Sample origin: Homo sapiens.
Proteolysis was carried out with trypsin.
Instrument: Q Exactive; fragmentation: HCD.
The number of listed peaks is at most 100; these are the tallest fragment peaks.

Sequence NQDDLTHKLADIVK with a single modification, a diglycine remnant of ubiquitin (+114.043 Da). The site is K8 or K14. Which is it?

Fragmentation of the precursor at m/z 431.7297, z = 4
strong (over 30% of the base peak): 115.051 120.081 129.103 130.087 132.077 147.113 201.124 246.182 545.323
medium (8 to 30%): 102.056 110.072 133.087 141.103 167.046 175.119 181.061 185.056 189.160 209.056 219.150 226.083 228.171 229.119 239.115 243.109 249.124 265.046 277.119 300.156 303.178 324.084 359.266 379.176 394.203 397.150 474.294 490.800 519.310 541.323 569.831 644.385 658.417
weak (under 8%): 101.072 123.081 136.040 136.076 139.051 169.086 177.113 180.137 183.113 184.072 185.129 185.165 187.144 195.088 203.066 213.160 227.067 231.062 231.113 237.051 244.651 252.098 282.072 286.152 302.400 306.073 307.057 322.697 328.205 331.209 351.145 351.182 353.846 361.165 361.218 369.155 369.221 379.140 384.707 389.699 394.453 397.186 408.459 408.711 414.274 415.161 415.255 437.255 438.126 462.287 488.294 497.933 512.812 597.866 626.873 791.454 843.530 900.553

Modified at K8: NQDDLTHK(gg)LADIVK. Placement on K8 fits y1 at 147.113, y2 at 246.182 and y4 at 474.294; placement on K14 does not.

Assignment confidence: very strong, 99%
Assigned peaks: 101.07 = immonium Q, 110.07 = immonium H, 129.10 = y1-H2O, 130.09 = y1-NH3, 147.11 = y1, 180.14 = y3++, 226.08 = b2-NH3, 228.17 = y2-H2O, 243.11 = b2, 246.18 = y2, 300.16 = LAD internal, 359.27 = y3, 474.29 = y4, 519.31 = y8++, 569.83 = y9++, 658.42 = y6, 900.55 = y7